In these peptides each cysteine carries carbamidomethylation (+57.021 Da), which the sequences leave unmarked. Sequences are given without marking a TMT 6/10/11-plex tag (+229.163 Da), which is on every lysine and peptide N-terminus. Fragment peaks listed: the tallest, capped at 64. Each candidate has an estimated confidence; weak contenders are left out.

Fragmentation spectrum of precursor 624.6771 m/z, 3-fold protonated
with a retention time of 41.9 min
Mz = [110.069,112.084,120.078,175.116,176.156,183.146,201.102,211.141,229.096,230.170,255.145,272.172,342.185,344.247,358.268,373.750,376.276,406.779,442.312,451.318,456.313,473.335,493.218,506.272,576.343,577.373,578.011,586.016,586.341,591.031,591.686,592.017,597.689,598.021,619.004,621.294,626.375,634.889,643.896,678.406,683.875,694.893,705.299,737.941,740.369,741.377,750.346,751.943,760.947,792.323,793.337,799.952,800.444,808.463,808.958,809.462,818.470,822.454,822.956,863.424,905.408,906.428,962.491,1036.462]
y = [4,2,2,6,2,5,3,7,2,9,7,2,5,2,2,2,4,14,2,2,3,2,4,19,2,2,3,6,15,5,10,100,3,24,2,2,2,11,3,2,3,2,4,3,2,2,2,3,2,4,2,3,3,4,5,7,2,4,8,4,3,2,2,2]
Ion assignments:
175.116 y1
272.172 y2
506.272 y4
621.294 y5
750.346 y6
863.424 y7
962.491 y8
683.875 b7^2
255.145 y2-NH3
694.893 y10-H3PO4^2
406.779 b3-H3PO4^2
456.313 b4-H3PO4^2
577.373 b6-H3PO4^2
634.889 b7-H3PO4^2
678.406 b8-H3PO4^2
751.943 b9-H3PO4^2
592.017 precursor-H3PO4^3
619.004 precursor-NH3^3
120.078 immonium F
230.170 cleaved tag
Match: RKS[Phospho]VLEDSFPR
Confidence in the match: 0.99
Mods: phosphorylation on S3
Chemical formula: C74[13C]8H137N20[15N]2O25P
Calculated monoisotopic mass: 1871.0072 Da
Intensity explained: 52%
Bonds covered: 7 of 10
From protein: Interferon alpha/beta receptor 2 (Ifnar2, O35664)
Stretches of unproven order: R1-S3, S8-F9

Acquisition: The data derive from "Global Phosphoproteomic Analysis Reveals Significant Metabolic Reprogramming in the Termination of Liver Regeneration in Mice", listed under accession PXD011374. This sample is of Mus musculus origin. Recorded for this sample: material: liver; extract: phosphopeptides (IMAC enrichment). Digestion protease: trypsin. Data were collected with HCD fragmentation on Q Exactive Plus.